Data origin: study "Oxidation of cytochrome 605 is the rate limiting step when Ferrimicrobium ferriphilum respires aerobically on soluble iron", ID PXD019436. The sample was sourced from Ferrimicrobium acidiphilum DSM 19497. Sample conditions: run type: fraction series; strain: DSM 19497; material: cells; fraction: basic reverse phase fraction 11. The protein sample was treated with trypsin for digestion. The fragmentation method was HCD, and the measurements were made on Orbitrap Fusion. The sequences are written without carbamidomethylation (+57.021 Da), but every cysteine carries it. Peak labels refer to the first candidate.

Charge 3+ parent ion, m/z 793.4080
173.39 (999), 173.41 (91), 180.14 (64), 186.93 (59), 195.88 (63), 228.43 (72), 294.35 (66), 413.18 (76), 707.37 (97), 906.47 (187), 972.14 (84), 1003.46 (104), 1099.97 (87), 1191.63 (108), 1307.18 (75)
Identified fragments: 707.37 -> y6 | 906.47 -> y8 | 1191.63 -> y11 | 1003.46 -> b10
Assignment: VSSLASDDLDLAATLAQEVNAFK - toss-up, 60%